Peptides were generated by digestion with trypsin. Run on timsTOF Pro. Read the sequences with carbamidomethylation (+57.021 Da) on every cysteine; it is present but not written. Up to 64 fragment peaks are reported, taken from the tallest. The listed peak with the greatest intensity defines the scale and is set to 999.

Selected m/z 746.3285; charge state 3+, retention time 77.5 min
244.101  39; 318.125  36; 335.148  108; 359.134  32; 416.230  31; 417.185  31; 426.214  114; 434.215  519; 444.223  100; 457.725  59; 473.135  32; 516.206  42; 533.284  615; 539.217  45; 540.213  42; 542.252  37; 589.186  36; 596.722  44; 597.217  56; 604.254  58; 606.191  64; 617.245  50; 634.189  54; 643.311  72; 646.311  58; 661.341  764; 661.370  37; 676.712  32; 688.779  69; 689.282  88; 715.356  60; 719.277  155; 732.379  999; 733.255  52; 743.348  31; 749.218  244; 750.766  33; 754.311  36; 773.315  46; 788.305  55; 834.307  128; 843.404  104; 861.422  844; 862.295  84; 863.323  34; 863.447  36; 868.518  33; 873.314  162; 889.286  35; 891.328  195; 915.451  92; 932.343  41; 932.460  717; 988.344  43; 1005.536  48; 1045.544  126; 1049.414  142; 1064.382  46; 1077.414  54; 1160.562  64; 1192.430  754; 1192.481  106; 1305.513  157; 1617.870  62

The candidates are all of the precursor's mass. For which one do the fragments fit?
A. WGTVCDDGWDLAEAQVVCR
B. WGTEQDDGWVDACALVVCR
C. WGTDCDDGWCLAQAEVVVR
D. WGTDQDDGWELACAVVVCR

WGTVCDDGWDLAEAQVVCR, listed as A.

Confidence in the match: 0.98
Fragment matches:
- y6, 732.379
- y7, 861.422
- y5, 661.341
- b10, 1192.430
- y8, 932.460
- y4, 533.284
- y3, 434.215
- b8, 891.328
- b8-H2O, 873.314
- b11, 1305.513
- b6, 719.277
- a9, 1049.414
- b7, 834.307
- y9, 1045.544
- b4-H2O, 426.214
- y2, 335.148
- y7-H2O, 843.404
- b4, 444.223
- y10, 1160.562
- y6-NH3, 715.356
- y8-H2O²⁺, 457.725
- b5, 604.254
- b9, 1077.414
- y2-NH3, 318.125
- internal DGW, 359.134
- a4, 416.230
- y3-NH3, 417.185